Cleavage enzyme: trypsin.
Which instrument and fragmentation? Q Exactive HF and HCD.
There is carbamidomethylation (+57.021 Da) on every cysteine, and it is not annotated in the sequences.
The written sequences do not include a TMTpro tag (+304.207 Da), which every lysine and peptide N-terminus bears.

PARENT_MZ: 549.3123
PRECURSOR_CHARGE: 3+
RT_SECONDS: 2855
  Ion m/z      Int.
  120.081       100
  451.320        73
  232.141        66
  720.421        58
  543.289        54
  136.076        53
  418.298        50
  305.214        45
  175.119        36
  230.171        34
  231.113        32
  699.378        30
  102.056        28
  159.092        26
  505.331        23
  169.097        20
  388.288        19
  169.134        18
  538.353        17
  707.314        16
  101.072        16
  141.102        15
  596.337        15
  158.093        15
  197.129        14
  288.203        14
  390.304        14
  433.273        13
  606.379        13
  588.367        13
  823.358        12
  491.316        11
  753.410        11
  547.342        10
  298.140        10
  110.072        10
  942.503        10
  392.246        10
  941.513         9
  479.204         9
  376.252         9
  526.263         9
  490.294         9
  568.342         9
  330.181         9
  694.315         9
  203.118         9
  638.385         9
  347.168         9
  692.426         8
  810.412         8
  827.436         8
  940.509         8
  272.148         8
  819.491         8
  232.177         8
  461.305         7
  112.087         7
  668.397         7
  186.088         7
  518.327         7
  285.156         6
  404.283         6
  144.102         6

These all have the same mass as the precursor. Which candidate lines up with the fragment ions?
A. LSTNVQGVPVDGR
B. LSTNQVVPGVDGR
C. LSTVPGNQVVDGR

A (LSTNVQGVPVDGR). Ion matches (b and y): 12 for A, 8 for B and 6 for C.

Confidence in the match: confident, 99%
Fragment matches: 175.12 y(1), 232.14 y(2), 347.17 y(3), 543.29 y(5), 272.15 y(5)(2+), 699.38 y(7), 827.44 y(8), 418.30 b(1), 505.33 b(2), 606.38 b(3), 720.42 b(4), 819.49 b(5), 158.09 y(1)-NH3, 526.26 y(5)-NH3, 810.41 y(8)-NH3, 588.37 b(3)-H2O, 390.30 a(1), 692.43 a(4), 285.16 VQG internal, 101.07 Q immonium, 112.09 R-NH3 immonium, 305.21 tag ion